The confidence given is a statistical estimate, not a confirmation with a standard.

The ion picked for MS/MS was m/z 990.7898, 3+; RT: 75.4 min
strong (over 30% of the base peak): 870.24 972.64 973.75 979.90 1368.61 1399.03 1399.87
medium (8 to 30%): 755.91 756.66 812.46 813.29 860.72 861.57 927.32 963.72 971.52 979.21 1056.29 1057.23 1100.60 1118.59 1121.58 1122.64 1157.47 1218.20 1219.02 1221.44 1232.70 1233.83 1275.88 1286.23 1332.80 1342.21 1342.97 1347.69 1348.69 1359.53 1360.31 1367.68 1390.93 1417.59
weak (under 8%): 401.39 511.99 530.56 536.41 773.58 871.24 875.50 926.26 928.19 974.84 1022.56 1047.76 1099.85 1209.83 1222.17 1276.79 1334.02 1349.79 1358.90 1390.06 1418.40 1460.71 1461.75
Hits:
- HVAIDTTHFVC[Carbamidomethyl]NDLDNEESNEELIR [confident]
Calculated monoisotopic mass: 2969.3461 Da
Precursor error: +0.5 ppm
Backbone bonds with an ion: 17 of 24
Protein match: Chitin biosynthesis protein CHS5 (CHS5, Q12114)
Residues: 207-231
Taxon: Saccharomyces cerevisiae
Assignments:
401.39  y3
530.56  y4
773.58  y6
860.72  y7
1118.59  y9
1232.70  y10
1347.69  y11
1460.71  y12
1218.20  y20++
1275.88  y21++
1367.68  y23++
1417.59  y24++
536.41  b5
875.50  b8
1022.56  b9
511.99  b9++
1121.58  b10
755.91  b13++
870.24  b15++
927.32  b16++
1056.29  b18++
1099.85  b19++
1221.44  b21++
1342.21  b23++
1399.03  b24++
971.52  y8-H2O
972.64  y8-NH3
1100.60  y9-H2O
1358.90  y23-H2O++
812.46  b14++ or y20+++
861.57  y7 isotope
1122.64  b10 isotope
1233.83  y10 isotope
1348.69  y11 isotope
1461.75  y12 isotope

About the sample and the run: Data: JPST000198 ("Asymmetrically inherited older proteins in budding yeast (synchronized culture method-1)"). The sample was prepared from Saccharomyces cerevisiae. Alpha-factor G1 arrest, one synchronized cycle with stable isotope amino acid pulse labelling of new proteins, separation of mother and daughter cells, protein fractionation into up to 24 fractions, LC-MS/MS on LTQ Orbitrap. Sample details: material: mother cells; treatment: alpha-factor synchronization; time: one cell cycle after G1 release; fraction: fraction 3. Proteins were digested with trypsin. Spectra were acquired on LTQ Orbitrap. Low-resolution MS/MS; allow 0.5 m/z on fragment masses.